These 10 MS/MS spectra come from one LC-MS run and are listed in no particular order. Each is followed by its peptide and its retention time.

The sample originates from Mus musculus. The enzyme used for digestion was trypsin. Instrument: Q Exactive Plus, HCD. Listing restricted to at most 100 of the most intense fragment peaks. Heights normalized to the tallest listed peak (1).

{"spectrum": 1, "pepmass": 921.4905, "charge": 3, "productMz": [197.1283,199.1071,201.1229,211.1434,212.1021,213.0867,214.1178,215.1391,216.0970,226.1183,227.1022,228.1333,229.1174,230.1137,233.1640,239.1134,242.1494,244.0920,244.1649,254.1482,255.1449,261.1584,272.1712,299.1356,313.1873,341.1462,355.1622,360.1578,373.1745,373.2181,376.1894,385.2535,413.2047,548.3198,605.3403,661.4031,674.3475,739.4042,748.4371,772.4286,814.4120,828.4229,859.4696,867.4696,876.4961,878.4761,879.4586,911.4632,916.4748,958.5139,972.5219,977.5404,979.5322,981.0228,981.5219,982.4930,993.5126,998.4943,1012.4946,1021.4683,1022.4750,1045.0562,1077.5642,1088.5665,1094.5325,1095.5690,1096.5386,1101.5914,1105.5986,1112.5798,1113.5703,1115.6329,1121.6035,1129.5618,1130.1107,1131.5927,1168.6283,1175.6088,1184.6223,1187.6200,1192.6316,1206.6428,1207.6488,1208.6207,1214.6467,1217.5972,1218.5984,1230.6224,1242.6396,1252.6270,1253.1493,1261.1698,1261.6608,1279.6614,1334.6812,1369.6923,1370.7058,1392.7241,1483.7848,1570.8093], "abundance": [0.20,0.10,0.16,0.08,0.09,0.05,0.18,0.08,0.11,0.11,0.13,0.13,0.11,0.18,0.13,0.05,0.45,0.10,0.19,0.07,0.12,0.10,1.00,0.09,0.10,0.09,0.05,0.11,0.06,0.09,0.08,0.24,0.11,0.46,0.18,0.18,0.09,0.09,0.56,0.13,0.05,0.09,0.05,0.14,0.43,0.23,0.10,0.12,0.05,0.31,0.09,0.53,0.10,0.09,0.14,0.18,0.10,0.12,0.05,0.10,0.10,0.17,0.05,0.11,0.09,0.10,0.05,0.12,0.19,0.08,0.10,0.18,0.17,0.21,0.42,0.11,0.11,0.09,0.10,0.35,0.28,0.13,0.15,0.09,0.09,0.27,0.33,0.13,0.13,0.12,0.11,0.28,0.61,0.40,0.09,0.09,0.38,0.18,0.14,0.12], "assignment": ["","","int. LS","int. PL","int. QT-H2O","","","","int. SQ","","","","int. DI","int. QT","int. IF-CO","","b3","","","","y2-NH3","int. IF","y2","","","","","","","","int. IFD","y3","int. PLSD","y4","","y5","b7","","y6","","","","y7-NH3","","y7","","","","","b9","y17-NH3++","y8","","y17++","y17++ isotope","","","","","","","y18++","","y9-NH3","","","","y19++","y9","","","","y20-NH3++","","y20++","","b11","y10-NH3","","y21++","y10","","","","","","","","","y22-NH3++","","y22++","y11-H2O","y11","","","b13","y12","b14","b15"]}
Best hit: GAIFDGIQRPLSDISSQTQSIYIPR, 99%
Recorded at 142.7 min

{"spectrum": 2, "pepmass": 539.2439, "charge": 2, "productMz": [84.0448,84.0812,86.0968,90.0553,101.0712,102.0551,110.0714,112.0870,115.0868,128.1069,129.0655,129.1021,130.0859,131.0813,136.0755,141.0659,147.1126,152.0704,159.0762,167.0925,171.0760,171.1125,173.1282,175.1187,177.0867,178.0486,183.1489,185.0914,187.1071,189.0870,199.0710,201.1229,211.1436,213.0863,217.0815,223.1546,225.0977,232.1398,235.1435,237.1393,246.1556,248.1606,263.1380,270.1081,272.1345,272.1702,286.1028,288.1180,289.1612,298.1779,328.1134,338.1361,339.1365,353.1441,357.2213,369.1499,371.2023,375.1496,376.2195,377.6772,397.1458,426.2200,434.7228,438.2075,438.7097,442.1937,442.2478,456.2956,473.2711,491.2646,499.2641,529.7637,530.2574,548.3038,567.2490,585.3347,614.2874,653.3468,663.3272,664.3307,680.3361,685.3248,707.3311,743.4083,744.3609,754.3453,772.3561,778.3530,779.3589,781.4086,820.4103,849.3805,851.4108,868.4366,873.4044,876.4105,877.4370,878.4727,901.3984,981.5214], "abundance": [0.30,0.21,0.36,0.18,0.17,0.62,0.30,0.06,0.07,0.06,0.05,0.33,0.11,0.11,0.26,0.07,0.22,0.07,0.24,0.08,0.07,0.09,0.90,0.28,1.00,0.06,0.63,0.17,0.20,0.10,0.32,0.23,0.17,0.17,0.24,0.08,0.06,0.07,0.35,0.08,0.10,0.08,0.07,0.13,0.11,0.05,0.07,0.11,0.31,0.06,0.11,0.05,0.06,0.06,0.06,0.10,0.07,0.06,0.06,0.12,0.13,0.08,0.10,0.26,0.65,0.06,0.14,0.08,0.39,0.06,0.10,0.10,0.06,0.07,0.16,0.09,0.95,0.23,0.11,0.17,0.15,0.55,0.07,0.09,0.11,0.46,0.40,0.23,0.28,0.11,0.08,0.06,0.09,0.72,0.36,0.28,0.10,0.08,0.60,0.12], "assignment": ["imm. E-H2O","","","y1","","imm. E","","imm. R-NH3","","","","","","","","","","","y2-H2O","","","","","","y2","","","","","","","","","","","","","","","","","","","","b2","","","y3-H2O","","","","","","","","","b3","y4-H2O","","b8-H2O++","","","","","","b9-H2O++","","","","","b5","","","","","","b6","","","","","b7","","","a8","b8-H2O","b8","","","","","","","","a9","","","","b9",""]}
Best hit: RDVAGDASESA, 99%
Recorded at 26.5 min

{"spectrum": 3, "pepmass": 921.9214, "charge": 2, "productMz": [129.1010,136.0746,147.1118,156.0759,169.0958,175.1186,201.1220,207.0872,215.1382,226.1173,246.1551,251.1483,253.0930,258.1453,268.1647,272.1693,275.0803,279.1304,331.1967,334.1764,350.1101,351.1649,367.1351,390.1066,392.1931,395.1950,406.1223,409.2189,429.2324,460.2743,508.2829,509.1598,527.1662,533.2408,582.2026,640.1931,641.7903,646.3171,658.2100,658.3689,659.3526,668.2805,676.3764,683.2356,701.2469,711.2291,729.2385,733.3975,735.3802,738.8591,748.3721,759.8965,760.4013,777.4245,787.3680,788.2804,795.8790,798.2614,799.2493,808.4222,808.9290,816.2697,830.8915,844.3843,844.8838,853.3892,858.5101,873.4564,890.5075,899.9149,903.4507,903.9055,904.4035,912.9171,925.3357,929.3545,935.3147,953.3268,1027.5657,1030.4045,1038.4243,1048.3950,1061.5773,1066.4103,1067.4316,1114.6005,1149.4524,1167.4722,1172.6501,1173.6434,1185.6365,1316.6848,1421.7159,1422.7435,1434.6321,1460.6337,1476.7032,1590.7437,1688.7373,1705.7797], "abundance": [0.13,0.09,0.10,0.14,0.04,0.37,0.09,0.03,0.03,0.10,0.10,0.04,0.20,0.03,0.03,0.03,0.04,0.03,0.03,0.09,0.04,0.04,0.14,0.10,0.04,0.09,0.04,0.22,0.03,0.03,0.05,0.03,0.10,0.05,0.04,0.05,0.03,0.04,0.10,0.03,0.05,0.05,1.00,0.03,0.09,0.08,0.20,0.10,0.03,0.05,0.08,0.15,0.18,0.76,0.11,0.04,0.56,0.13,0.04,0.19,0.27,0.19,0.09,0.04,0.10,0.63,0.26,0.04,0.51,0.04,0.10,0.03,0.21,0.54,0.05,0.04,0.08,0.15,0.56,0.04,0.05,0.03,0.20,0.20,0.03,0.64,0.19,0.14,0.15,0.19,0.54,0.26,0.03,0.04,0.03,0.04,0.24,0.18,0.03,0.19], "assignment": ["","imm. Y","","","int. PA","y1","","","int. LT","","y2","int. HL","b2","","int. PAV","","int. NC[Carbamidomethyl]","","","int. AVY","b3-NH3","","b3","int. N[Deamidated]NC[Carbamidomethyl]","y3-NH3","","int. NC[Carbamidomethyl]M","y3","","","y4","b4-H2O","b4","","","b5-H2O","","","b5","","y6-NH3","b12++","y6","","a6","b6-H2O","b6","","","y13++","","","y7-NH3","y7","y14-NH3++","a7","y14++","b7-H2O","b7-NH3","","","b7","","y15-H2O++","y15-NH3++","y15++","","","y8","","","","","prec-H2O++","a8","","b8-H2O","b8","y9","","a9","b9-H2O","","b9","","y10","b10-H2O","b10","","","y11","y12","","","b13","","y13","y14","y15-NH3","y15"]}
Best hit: HN[Deamidated]NC[Carbamidomethyl]MASHLTPAVYAR, 99%
Recorded at 69.5 min

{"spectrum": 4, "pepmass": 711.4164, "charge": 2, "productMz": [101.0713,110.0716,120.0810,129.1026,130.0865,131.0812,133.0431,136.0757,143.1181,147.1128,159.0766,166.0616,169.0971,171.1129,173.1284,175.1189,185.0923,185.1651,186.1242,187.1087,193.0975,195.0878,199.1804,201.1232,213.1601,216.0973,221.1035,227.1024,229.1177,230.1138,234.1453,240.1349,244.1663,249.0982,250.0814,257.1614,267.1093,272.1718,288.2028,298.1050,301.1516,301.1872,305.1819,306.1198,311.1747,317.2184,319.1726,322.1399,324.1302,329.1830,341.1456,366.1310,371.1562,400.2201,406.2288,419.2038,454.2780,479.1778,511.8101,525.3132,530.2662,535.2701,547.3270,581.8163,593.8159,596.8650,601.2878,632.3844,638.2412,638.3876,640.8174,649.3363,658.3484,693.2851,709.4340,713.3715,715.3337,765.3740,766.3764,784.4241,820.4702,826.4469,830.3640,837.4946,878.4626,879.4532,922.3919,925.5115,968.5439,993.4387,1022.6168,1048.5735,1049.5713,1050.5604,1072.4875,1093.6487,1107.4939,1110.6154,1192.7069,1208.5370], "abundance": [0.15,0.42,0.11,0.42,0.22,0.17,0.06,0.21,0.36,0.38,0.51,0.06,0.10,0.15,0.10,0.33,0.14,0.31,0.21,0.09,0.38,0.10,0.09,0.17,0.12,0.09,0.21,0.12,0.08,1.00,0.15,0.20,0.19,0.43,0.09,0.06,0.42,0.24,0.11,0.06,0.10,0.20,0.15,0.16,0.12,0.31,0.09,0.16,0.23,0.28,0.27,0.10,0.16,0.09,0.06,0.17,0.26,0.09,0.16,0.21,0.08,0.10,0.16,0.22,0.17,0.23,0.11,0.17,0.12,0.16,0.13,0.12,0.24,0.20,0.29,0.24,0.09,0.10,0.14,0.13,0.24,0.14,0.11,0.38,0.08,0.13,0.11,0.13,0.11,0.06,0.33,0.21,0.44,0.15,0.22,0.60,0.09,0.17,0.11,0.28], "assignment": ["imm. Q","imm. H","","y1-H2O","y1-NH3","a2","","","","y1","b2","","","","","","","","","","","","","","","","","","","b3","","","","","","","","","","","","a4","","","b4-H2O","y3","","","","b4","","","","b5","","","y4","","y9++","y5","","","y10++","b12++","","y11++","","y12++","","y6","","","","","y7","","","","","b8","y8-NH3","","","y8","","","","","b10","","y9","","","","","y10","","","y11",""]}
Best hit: SAAVAK[Carbamidomethyl]QALAHGLK, 90%
Recorded at 47.0 min

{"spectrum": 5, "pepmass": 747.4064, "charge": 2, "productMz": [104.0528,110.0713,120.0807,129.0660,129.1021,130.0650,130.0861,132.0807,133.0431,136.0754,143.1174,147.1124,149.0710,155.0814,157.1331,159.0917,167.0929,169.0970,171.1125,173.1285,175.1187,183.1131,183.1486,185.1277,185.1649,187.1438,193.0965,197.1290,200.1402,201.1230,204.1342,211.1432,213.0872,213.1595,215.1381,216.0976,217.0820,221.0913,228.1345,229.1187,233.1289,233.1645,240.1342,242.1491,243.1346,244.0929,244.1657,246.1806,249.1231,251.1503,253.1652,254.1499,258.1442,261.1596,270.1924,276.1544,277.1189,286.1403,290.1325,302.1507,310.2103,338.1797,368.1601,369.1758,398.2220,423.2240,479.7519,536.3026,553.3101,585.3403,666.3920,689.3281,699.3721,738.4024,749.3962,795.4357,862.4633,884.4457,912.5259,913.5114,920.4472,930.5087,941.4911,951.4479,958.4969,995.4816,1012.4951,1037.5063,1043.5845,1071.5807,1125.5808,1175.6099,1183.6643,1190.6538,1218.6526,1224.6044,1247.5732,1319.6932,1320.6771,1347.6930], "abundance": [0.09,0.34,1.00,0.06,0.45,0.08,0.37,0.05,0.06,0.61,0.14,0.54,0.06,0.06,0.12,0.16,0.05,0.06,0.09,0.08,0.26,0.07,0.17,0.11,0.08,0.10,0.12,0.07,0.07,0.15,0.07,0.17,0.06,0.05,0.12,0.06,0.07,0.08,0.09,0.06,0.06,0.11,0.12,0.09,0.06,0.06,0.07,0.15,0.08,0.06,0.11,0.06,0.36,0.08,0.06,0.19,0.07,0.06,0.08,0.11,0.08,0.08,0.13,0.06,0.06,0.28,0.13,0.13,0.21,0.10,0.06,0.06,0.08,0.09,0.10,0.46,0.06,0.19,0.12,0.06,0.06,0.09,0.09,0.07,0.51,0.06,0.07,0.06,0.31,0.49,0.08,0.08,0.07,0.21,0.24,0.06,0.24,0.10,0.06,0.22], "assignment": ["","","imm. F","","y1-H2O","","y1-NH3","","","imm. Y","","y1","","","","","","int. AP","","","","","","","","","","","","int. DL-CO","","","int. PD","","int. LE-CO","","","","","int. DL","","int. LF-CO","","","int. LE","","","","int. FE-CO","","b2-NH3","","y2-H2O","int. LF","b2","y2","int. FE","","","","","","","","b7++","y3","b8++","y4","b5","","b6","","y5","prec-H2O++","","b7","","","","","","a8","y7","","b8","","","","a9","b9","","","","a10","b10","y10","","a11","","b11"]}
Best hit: LRAPDLEYLFEK, 99%
Recorded at 126.8 min

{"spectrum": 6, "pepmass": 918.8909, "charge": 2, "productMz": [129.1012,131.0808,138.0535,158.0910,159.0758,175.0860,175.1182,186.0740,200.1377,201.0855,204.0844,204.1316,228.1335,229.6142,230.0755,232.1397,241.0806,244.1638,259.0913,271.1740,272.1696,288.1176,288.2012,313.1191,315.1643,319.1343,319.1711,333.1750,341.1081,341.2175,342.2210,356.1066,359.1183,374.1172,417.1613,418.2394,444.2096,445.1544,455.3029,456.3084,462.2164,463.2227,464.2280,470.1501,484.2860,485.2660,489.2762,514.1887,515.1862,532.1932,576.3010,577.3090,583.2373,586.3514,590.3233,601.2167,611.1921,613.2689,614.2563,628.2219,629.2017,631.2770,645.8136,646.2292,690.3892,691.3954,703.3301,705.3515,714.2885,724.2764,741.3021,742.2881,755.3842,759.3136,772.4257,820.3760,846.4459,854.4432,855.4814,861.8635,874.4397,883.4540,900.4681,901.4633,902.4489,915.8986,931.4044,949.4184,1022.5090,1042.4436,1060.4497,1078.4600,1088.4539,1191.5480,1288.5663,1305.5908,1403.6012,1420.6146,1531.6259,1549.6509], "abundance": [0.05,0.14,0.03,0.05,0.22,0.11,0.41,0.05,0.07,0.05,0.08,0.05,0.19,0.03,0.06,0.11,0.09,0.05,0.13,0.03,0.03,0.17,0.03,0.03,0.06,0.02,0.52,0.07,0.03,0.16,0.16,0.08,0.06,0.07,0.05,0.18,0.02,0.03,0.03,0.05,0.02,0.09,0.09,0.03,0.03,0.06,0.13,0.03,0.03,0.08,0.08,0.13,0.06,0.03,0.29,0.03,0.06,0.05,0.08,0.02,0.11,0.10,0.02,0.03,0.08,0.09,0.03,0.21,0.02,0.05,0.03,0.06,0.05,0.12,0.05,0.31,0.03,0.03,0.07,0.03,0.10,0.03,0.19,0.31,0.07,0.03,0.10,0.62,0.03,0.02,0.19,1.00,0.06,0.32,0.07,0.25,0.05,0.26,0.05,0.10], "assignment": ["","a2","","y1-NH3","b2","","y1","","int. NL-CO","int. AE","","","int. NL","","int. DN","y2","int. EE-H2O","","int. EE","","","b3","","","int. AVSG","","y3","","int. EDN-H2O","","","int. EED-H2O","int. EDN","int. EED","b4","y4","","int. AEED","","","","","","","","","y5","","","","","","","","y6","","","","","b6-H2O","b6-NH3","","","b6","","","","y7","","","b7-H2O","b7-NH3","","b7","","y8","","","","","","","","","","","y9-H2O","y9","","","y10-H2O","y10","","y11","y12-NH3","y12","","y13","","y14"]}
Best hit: SAEEDNLEEDDTAVSGR, 99%
Recorded at 56.0 min

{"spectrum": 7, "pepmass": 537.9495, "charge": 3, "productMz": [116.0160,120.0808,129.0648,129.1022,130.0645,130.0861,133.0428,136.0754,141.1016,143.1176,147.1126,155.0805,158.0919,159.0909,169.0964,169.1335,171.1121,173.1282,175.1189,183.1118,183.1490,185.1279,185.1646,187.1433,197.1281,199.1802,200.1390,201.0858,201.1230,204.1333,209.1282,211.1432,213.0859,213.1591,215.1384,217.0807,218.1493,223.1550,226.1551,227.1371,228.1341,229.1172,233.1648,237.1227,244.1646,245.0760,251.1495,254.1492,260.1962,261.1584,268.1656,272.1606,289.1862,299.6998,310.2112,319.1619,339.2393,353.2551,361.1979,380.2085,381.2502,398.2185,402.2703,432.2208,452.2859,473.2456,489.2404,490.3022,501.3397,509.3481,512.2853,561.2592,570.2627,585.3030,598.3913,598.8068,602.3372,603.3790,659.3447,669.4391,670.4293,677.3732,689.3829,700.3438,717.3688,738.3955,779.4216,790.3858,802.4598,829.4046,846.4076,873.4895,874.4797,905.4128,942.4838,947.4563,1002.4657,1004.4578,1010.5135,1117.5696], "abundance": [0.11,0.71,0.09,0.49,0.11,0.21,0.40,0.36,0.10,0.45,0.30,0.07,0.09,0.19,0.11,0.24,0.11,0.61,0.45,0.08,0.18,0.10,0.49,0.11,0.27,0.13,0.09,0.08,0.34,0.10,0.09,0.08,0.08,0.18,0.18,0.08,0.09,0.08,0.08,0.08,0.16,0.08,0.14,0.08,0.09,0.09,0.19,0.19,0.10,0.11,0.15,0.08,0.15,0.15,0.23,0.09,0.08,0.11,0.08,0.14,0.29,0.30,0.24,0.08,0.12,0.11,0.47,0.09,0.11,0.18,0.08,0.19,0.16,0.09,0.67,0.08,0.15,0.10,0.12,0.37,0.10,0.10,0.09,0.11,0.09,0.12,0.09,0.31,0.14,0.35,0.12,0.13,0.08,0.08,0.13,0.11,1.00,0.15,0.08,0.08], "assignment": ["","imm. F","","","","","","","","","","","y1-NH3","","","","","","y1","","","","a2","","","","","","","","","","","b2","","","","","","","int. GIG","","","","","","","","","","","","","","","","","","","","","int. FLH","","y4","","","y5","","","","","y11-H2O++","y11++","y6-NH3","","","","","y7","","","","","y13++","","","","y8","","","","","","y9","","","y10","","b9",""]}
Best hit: VLFLHPDMGIGGAER, 99%
Recorded at 108.2 min

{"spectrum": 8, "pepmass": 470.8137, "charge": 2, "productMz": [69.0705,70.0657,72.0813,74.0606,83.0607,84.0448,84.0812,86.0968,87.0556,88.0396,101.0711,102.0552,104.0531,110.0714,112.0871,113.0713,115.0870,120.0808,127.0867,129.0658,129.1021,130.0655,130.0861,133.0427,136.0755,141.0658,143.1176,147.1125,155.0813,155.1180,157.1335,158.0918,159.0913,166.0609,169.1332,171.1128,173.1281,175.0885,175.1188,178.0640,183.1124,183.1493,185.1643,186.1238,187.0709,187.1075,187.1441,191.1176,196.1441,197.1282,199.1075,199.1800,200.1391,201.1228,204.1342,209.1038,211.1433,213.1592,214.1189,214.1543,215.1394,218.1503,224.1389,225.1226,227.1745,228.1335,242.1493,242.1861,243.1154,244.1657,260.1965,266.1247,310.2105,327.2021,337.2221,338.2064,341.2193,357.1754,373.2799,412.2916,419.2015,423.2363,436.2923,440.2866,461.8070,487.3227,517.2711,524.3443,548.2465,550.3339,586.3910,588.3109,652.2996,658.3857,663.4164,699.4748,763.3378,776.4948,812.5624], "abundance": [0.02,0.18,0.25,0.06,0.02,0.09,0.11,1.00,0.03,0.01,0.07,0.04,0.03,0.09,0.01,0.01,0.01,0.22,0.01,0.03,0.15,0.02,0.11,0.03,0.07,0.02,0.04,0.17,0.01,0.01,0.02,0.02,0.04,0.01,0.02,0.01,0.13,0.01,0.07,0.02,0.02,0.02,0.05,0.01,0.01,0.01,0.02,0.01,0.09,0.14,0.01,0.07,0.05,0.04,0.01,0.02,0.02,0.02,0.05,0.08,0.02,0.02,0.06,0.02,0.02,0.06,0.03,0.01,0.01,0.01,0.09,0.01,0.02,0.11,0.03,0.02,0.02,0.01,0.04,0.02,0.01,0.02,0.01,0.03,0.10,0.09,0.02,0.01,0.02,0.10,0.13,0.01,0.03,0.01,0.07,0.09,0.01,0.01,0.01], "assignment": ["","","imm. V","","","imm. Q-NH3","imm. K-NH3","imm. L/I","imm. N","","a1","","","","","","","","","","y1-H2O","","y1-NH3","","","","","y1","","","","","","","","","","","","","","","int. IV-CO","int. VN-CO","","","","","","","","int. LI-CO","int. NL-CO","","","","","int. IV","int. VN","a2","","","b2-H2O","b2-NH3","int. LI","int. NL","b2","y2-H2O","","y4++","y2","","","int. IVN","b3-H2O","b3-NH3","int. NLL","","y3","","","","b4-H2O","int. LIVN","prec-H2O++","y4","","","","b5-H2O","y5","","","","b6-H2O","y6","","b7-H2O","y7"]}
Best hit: QLIVNLLK, 99%
Recorded at 111.4 min

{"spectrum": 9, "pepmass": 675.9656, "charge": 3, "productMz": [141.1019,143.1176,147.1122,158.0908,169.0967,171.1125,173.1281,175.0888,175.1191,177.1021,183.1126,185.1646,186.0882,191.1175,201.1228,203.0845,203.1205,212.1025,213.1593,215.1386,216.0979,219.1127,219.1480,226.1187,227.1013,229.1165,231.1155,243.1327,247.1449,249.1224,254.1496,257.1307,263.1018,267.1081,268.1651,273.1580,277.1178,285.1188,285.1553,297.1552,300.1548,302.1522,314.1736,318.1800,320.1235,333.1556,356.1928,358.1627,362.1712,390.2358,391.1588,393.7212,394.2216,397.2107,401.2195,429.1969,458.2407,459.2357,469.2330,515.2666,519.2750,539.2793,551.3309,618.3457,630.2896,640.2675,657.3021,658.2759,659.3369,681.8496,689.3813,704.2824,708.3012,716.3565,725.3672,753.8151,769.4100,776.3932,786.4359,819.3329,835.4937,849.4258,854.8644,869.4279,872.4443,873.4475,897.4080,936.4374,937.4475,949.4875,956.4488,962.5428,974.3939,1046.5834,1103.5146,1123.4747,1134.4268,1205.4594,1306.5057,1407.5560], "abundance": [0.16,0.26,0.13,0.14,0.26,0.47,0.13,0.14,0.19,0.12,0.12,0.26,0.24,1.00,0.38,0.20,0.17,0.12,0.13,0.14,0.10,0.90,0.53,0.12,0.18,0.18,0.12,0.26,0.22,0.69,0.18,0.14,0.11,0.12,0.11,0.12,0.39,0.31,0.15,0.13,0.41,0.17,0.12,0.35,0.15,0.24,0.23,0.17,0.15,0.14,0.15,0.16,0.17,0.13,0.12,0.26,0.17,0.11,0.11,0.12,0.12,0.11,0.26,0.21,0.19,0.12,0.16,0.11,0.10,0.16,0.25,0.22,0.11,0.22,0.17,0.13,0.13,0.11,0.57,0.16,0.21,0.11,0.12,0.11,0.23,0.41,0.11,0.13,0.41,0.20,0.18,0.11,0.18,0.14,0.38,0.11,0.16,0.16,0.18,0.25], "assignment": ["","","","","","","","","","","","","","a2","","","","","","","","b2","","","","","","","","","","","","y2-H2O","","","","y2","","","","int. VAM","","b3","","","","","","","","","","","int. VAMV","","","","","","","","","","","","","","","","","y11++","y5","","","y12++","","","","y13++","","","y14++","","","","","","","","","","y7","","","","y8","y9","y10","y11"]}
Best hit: AFVAMVTTAC[Carbamidomethyl]HEFFEHE, 99%
Recorded at 138.9 min

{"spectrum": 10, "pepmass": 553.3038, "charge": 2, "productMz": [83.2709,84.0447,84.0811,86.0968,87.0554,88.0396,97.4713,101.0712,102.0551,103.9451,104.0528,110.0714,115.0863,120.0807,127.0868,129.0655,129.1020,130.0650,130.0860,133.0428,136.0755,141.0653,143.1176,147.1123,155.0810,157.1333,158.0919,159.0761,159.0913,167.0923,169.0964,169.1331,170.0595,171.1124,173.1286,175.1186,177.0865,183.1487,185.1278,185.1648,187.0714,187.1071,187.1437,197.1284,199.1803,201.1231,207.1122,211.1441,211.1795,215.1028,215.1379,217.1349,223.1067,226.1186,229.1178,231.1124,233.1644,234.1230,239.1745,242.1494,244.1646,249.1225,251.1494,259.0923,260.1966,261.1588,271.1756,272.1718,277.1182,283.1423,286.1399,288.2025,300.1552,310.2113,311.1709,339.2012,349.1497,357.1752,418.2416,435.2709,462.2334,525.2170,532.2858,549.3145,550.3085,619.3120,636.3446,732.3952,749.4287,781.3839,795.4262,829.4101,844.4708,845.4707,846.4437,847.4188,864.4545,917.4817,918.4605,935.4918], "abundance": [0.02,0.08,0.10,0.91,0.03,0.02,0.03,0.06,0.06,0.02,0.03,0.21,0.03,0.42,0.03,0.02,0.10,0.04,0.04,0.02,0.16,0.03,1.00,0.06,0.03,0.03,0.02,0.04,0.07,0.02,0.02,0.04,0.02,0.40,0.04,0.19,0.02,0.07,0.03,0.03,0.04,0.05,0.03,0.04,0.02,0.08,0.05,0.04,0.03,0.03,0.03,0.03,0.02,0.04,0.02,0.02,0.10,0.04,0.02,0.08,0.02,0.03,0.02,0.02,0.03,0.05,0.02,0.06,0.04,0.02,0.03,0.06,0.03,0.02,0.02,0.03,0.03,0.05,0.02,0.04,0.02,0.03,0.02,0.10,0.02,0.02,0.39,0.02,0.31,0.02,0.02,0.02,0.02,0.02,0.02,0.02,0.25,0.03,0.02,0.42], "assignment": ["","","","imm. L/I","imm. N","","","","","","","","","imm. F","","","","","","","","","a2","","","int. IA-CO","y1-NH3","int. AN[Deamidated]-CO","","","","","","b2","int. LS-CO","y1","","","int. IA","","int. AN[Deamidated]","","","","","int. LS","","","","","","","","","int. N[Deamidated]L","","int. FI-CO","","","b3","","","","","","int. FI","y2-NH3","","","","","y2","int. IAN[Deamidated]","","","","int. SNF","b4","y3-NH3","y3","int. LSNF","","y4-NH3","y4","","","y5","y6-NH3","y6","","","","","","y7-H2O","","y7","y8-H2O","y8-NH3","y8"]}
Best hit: GIAN[Deamidated]LSNFIR, 99%
Recorded at 123.0 min